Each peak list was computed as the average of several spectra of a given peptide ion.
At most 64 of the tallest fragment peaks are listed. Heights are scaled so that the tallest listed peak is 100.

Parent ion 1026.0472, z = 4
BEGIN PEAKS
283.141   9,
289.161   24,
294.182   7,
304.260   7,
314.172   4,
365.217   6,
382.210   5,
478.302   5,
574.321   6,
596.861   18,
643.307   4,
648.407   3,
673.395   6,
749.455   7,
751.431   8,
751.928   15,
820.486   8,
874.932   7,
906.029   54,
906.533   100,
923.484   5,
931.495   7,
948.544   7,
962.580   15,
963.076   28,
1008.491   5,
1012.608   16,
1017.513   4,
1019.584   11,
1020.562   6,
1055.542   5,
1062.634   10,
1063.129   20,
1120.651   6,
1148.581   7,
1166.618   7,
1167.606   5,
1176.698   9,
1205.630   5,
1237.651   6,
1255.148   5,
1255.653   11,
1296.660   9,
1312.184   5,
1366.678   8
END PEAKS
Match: NVSVNEPFFQGHFPGKPIFPGVLILEAM[Oxidation]AQATGILAFK
Posterior probability: 0.90
Calculated monoisotopic mass: 4100.1598 Da
Protein match: 3-hydroxyacyl-[acyl-carrier-protein] dehydratase FabZ (fabZ, P0A6Q6)
Residues: 43-80
Species: Escherichia coli
Order not shown by the fragments: N1-V2, S3-E6, P7-L23, G33-I34, F37-K38
Explained peaks: 294.182 (y2) | 365.217 (y3) | 478.302 (y4) | 648.407 (y6) | 749.455 (y7) | 820.486 (y8) | 948.544 (y9) | 1019.584 (y10) | 1166.618 (y11) | 1237.651 (y12) | 1366.678 (y13) | 1296.660 (y36^3+) | 643.307 (b6) | 1255.148 (b23^2+) | 283.141 (b3-H2O) | 382.210 (b4-H2O) | 314.172 (int. LEA) | 1167.606 (y11 iso1) | 1255.653 (b23^2+ iso1)

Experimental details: The biological source of the sample is Escherichia coli. The experiment used HCD for fragmentation.